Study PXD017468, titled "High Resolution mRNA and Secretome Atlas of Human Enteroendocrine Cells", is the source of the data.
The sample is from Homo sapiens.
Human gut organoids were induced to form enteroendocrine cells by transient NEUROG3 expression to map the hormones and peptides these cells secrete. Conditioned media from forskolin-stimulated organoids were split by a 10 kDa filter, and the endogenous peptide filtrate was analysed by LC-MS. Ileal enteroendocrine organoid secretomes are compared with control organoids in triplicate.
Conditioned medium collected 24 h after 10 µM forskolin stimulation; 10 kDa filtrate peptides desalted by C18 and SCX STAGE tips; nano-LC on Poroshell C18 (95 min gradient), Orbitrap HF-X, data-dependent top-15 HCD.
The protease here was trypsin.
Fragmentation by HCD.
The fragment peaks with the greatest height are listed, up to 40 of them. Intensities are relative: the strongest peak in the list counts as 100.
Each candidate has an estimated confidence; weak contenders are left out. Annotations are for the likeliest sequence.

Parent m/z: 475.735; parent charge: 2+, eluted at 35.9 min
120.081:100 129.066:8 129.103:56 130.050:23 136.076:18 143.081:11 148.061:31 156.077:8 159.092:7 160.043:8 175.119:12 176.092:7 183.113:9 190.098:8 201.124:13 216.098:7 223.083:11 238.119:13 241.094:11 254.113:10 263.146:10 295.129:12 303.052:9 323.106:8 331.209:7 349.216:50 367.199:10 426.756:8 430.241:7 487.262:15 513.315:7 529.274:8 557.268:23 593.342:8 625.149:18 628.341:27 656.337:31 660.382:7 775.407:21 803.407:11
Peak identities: y(1) +E 148.061 | y(2) +F 295.129 | b(5) 557.268 | b(6) +V 656.337 | b(7) +F 803.407 | y(1)-H2O 130.050 | b(3)-H2O 254.113 | a(5) 529.274 | a(6) 628.341 | a(7) 775.407 | Imm-F 120.081
Best match: DGVREVFE
Match confidence: toss-up
Neutral mass: 949.455 Da